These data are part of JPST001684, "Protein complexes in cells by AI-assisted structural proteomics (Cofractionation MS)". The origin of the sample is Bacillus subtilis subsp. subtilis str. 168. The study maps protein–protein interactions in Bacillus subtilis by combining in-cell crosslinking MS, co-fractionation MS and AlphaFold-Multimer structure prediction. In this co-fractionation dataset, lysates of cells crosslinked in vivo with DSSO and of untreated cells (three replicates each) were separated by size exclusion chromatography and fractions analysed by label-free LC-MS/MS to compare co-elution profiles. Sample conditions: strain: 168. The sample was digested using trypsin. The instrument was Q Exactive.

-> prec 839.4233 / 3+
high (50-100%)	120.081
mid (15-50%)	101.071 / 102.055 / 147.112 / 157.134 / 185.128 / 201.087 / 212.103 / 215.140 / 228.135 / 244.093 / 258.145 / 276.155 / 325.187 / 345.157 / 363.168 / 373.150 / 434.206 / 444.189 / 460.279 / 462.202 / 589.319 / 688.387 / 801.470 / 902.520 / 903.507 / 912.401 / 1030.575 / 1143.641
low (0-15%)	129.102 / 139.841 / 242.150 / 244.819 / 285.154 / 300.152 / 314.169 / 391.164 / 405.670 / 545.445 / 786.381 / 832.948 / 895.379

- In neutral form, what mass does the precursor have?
  Neutral mass = 3 × (m/z − 1.00728) = 2515.248 Da.

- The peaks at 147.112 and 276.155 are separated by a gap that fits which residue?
  Observed 129.043, residue mass 129.043, matched to glutamate (E).

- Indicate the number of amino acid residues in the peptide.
  Its length is 24 residues.

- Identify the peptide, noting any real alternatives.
  1) EGGFAPNLGSNEEALQTIVEAIEK: secure, 99%

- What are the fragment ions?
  {"147.112": "y1+", "276.155": "y2+", "460.279": "y4+", "589.319": "y5+", "688.387": "y6+", "801.470": "y7+", "902.520": "y8+", "1030.575": "y9+", "244.093": "b3+", "391.164": "b4+", "462.202": "b5+", "786.381": "b8+", "129.102": "y1-H2O+", "258.145": "y2-H2O+", "373.150": "b4-H2O+", "444.189": "b5-H2O+", "102.055": "a1+", "363.168": "a4+", "434.206": "a5+", "157.134": "int(AL-CO)", "185.128": "int(AL)", "201.087": "int(EA)", "212.103": "int(PN)", "215.140": "int(TI)", "228.135": "int(NL)", "242.150": "int(LQ)", "285.154": "int(NLG)", "314.169": "int(EAL)", "325.187": "int(PNL)", "101.071": "immonium Q", "120.081": "immonium F"}

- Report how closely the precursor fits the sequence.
  Using the theoretical m/z of 839.4220, one obtains an error of +1.5 ppm.